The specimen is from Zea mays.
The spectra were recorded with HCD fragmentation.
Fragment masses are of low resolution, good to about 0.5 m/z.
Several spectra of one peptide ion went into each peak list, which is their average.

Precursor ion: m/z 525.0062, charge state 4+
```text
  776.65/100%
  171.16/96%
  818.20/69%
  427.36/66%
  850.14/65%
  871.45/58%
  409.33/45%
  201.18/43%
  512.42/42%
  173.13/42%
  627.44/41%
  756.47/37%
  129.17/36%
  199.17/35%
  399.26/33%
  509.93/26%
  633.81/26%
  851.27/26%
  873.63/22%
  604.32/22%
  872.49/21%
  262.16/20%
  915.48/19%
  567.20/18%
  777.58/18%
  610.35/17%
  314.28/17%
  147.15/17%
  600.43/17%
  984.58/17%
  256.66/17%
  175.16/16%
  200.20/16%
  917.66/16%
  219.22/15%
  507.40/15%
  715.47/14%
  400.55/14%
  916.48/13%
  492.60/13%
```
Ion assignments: 776.65: y14 2+ | 171.16: a2 | 850.14: y15 2+ or b16 2+ | 871.45: y7 | 512.42: y4 | 627.44: y5 | 756.47: y6 | 199.17: b2 | 399.26: y3 or b4 | 633.81: y17 3+ | 872.49: y7 isotope | 262.16: y2 | 567.20: y15 3+ | 610.35: y5-NH3 or y16 3+ | 314.28: y5 2+ | 984.58: b10 or y8 | 256.66: y4 2+ | 175.16: y1
Potential peptides:
* VVAEM(+15.99)GGRAPEIDEDLHSR - near certain
Elemental formula: C86H141N27O32S
Backbone bonds with an ion: 9 of 18
Order not shown by the fragments: A3-E4, G6-I12, L16-H17